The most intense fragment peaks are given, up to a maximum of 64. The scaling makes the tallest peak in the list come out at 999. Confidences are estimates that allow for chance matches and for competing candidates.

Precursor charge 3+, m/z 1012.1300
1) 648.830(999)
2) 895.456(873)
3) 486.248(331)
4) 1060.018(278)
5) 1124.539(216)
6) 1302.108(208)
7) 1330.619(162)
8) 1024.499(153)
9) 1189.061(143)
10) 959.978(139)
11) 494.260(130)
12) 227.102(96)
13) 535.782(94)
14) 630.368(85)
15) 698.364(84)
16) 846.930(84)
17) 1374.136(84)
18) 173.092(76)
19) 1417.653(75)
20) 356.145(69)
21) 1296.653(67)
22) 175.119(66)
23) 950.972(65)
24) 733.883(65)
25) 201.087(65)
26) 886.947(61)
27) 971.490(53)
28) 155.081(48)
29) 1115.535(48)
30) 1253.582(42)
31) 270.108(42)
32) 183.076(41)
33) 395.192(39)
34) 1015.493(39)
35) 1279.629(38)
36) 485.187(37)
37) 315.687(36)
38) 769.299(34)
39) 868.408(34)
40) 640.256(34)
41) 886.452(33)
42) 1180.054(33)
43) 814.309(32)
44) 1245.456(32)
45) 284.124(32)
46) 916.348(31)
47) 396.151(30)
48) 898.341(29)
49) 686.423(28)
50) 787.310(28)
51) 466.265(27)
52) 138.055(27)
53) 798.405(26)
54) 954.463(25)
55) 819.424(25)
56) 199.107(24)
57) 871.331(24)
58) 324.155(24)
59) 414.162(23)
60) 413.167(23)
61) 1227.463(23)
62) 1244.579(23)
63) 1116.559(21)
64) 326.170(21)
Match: EASSGPEEEAEEPPEAVPEVPEDEAVRR (near certain, 99%)
Modified residues: none
Formula: C126H196N34O53
Precursor mass error: -0.2 ppm
Protein's organism: Bos taurus
Neutral mass: 3033.368 Da
Residues the ladder does not order: E1-A2, P18-E19, P21-D23, E24-R27
Explained peaks: 175.119 (y1); 630.368 (y5); 315.687 (y5^2); 971.490 (y8); 486.248 (y8^2); 535.782 (y9^2); 1296.653 (y11); 648.830 (y11^2); 698.364 (y12^2); 733.883 (y13^2); 798.405 (y14^2); 846.930 (y15^2); 895.456 (y16^2); 959.978 (y17^2); 1024.499 (y18^2); 1060.018 (y19^2); 1124.539 (y20^2); 1189.061 (y21^2); 1253.582 (y22^2); 1302.108 (y23^2); 1330.619 (y24^2); 1374.136 (y25^2); 1417.653 (y26^2); 201.087 (b2); 787.310 (b8); 916.348 (b9); 954.463 (y8-17); 1279.629 (y11-17); 886.452 (y16-18^2); 886.947 (y16-17^2); 950.972 (y17-18^2); 1015.493 (y18-18^2); 1115.535 (y20-18^2); 1180.054 (y21-18^2); 1244.579 (y22-18^2); 183.076 (b2-18); 270.108 (b3-18); 414.162 (b5-18); 640.256 (b7-18); 769.299 (b8-18); 898.341 (b9-18); 1227.463 (b12-18); 173.092 (a2); 155.081 (int. GP); 199.107 (int. PE-28); 227.102 (int. PE); 284.124 (int. GPE); 324.155 (int. EPP); 326.170 (int. VPE); 356.145 (int. PEE); 395.192 (int. PPEA); 413.167 (int. GPEE); 485.187 (int. PEEE); 494.260 (int. PPEAV)

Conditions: The biological source of the sample is Bos taurus. Conditions of this sample: material: rod outer segment membranes. The digestion used trypsin. Spectra were recorded on Orbitrap Exploris 480 using HCD fragmentation.